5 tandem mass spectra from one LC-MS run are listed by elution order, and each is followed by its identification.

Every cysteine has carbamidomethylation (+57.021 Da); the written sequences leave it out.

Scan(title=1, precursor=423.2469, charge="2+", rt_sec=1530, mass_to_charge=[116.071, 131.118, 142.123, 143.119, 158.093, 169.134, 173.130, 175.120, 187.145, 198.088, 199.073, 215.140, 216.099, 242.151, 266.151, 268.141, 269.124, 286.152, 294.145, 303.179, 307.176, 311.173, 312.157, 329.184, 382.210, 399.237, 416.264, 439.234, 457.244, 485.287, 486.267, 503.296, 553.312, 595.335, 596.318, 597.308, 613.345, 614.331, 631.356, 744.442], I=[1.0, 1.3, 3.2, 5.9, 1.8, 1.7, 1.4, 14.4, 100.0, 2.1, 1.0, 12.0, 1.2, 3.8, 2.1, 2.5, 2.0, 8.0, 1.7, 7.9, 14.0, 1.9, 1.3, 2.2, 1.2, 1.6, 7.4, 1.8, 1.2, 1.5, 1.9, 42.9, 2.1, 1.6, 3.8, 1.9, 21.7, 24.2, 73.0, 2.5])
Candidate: TLQSLQR
Estimated confidence: confident, 99%
Runners-up: none
Bonds covered: 6 of 6; Taxon: Homo sapiens
Assignments: [(187.15, "a2"), (631.36, "y5"), (503.30, "y4"), (614.33, "y5-NH3"), (613.35, "y5-H2O"), (175.12, "y1"), (307.18, "y5-H2O++"), (215.14, "b2"), (286.15, "y2-NH3"), (303.18, "y2"), (416.26, "y3"), (242.15, "LQ internal"), (744.44, "y6"), (329.18, "LQS internal"), (198.09, "QS-H2O internal"), (486.27, "y4-NH3"), (311.17, "LQS-H2O internal"), (158.09, "y1-NH3"), (399.24, "y3-NH3"), (485.29, "y4-H2O"), (457.24, "QSLQ internal"), (216.10, "QS internal")]

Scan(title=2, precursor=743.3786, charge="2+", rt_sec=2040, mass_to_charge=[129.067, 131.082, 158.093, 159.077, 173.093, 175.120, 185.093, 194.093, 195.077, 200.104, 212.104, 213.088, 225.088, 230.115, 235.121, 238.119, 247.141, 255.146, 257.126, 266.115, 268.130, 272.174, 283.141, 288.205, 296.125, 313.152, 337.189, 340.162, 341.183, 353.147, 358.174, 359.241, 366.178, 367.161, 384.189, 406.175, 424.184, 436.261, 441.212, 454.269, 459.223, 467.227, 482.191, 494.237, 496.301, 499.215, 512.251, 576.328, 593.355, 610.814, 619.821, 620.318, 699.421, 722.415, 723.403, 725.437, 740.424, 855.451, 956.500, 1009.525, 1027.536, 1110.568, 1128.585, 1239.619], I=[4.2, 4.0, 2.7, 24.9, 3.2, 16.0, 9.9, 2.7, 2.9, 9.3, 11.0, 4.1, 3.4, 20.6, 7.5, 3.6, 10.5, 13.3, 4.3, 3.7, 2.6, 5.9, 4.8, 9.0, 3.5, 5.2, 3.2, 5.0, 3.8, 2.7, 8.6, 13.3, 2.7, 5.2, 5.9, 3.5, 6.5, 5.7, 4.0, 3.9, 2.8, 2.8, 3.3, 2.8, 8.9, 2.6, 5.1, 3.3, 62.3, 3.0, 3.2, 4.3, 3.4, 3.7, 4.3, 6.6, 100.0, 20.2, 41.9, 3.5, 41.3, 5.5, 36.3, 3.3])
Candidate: TGAQTATDFPHAIR
Estimated confidence: confident, 99%
Runners-up: none
Bonds covered: 12 of 13; Taxon: Homo sapiens
Assignments: [(740.42, "y6"), (593.36, "y5"), (956.50, "y8"), (1027.54, "y9"), (1128.59, "y10"), (159.08, "b2"), (230.12, "b3"), (855.45, "y7"), (175.12, "y1"), (359.24, "y3"), (212.10, "b3-H2O"), (200.10, "AQ internal"), (288.21, "y2"), (496.30, "y4"), (358.17, "b4"), (235.12, "PH internal"), (1110.57, "y10-H2O"), (512.25, "b6-H2O"), (340.16, "b4-H2O"), (257.13, "GAQ internal"), (723.40, "y6-NH3"), (620.32, "y11-NH3++"), (129.07, "GA internal"), (131.08, "a2"), (441.21, "b5-H2O"), (1009.53, "y9-H2O"), (1239.62, "y11-NH3"), (576.33, "y5-NH3"), (619.82, "y11-H2O++"), (173.09, "TA internal"), (459.22, "b5"), (158.09, "y1-NH3")]

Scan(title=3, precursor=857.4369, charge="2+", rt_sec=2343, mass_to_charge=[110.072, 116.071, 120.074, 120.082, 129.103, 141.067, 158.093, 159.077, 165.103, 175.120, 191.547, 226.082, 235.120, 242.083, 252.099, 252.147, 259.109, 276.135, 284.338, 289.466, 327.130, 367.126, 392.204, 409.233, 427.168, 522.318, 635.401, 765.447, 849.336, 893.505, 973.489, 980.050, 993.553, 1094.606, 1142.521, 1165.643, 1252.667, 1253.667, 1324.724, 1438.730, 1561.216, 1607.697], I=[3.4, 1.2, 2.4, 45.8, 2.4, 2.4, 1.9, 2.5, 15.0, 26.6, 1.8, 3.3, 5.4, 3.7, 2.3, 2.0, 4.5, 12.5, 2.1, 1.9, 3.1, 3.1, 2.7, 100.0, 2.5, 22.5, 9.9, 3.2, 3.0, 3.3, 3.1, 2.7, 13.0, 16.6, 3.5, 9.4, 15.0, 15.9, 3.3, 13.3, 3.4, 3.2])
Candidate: FQN(deam)ASATTQEIIPHR
Estimated confidence: confident, 99%
Runners-up: none
Bonds covered: 9 of 14; Taxon: Homo sapiens
Assignments: [(409.23, "y3"), (120.08, "immonium F"), (175.12, "y1"), (522.32, "y4"), (1094.61, "y9"), (1253.67, "y11 isotope"), (1252.67, "y11"), (1438.73, "y13"), (993.55, "y8"), (276.14, "b2"), (635.40, "y5"), (1165.64, "y10"), (235.12, "PH internal"), (259.11, "b2-NH3"), (110.07, "immonium H"), (392.20, "y3-NH3"), (159.08, "AS internal"), (141.07, "AS-H2O internal"), (158.09, "y1-NH3")]

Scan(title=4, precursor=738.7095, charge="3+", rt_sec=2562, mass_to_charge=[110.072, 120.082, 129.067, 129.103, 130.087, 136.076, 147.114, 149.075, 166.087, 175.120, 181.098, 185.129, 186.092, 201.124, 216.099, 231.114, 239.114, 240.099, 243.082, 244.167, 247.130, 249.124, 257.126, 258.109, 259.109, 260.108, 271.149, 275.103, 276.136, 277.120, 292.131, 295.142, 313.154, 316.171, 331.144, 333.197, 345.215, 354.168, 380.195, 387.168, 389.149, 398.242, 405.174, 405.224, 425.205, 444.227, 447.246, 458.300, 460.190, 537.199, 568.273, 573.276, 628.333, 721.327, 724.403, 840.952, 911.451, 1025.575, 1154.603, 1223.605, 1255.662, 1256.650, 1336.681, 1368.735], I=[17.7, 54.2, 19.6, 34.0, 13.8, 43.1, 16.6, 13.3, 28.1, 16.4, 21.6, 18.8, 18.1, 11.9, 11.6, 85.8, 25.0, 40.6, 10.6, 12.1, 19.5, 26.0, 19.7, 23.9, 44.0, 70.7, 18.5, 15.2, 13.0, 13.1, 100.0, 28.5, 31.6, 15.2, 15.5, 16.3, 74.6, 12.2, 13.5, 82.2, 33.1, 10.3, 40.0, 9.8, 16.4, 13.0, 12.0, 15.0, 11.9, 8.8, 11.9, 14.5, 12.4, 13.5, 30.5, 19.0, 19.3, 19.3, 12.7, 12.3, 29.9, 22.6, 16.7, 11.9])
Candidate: EFQQPSQITESTIHEIPTK selected as M+1
Estimated confidence: fairly confident, 85%
Runners-up: none
Bonds covered: 11 of 18; Taxon: Homo sapiens
Assignments: [(387.17, "b3-H2O"), (345.22, "y3"), (120.08, "immonium F"), (259.11, "b2-H2O"), (405.17, "b3"), (129.10, "y1-H2O"), (313.15, "QPS internal"), (724.40, "y6"), (1255.66, "y11"), (295.14, "QPS-H2O internal"), (249.12, "a2"), (1025.58, "y9"), (840.95, "y15++"), (110.07, "immonium H"), (147.11, "y1"), (458.30, "y4"), (130.09, "y1-NH3"), (380.20, "IHE internal"), (277.12, "b2"), (1154.60, "y10"), (628.33, "y11++"), (1368.74, "y12")]

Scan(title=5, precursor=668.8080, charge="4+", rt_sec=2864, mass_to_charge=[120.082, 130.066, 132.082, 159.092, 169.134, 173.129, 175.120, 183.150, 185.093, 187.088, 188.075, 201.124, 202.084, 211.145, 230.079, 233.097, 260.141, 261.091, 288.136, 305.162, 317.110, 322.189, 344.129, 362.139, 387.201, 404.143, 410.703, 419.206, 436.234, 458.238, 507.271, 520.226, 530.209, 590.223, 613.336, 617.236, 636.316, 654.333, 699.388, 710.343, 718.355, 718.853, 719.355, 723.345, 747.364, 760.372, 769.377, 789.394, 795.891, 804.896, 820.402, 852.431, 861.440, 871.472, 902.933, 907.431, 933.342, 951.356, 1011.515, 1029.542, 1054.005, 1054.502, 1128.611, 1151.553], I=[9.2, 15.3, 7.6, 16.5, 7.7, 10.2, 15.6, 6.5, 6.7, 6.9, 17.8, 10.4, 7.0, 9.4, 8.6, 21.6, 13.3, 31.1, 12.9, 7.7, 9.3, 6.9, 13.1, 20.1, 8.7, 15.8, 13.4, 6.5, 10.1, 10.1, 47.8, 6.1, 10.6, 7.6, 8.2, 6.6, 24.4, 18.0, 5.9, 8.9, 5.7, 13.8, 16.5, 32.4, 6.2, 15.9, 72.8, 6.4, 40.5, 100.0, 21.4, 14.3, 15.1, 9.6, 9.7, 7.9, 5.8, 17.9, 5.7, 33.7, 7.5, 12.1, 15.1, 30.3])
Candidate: METWSSNDLATERPFSPSEANFR
Estimated confidence: confident, 99%
Runners-up: none
Bonds covered: 17 of 22; Taxon: Homo sapiens
Assignments: [(804.90, "y14++"), (769.38, "y13++"), (507.27, "y4"), (795.89, "y14-H2O++"), (723.35, "y6"), (261.09, "b2"), (1151.55, "y10"), (636.32, "y5"), (233.10, "a2"), (820.40, "y7"), (362.14, "b3"), (654.33, "y11++"), (951.36, "b8"), (159.09, "immonium W"), (719.36, "y12++ isotope"), (760.37, "y13-H2O++"), (404.14, "SSND internal"), (175.12, "y1"), (861.44, "y15++"), (852.43, "y15-H2O++"), (718.85, "y12++"), (410.70, "y7++"), (260.14, "TW-CO internal"), (344.13, "b3-H2O"), (288.14, "TW internal"), (1054.50, "y9"), (530.21, "b4-H2O"), (458.24, "ATER internal"), (436.23, "y3"), (317.11, "SND internal"), (120.08, "immonium F"), (710.34, "y12-NH3++"), (387.20, "TER internal"), (230.08, "ND internal"), (907.43, "y8"), (305.16, "y2-NH3"), (1054.01, "y19-H2O++"), (202.08, "SN internal"), (322.19, "y2"), (185.09, "SP internal"), (617.24, "b5-H2O"), (419.21, "y3-NH3"), (933.34, "b8-H2O")]

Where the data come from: The sample was sourced from Homo sapiens. Protein digestion was performed with trypsin. Peptides were fragmented with HCD.